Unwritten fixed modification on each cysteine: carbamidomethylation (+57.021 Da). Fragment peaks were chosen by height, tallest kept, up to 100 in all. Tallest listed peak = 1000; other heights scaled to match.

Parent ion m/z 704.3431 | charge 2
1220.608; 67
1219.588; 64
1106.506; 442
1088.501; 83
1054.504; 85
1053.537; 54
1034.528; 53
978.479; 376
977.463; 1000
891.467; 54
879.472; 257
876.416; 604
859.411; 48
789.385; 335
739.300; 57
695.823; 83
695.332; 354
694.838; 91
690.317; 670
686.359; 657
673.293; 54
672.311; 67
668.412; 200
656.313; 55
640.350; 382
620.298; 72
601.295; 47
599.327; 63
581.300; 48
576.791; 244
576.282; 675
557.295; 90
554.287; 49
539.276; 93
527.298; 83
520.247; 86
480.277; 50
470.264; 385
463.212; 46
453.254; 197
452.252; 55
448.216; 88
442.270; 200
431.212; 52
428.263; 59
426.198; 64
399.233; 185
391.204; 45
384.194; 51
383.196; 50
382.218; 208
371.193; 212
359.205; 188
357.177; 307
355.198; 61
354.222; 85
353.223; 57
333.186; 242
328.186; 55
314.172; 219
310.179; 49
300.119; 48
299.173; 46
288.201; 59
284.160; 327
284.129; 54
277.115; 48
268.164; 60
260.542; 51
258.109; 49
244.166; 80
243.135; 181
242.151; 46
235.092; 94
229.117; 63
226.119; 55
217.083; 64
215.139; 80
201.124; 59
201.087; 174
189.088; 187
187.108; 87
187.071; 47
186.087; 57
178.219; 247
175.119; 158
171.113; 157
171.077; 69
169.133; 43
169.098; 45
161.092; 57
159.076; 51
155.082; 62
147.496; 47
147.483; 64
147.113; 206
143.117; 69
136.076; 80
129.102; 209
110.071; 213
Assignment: STLETSVNQDTGR
Conf.: 99%
Modified residues: none; Elemental formula: C55H94N18O25; Calculated monoisotopic mass: 1406.6638 Da; Error: +5.6 ppm; Intensity explained: 36%; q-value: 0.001; Precursor neutral mass: 1406.672 Da; Termini: one end was not made by the enzyme; Order taken from the database: S1-T2, N8-Q9, T11-G12
Peaks accounted for: y1 = 175.119, y3 = 333.186, y4 = 448.216, y6 = 690.317, y7 = 789.385, y8 = 876.416, y9 = 977.463, y10 = 1106.506, y11 = 1219.588, b2 = 189.088, b4 = 431.212, y6-H2O = 672.311, y6-NH3 = 673.293, y10-H2O = 1088.501, b2-H2O = 171.077, b3-H2O = 284.160, a2 = 161.092, precursor-H2O 2+ = 695.332, precursor-NH3 2+ = 695.823, y9 iso1 = 978.479, y11 iso1 = 1220.608

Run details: The sample: run type: standard; material: synthetic tryptic peptide pool. Precursors were fragmented using HCD; instrument: Orbitrap Fusion ETD. These are synthetic peptides, not a digest.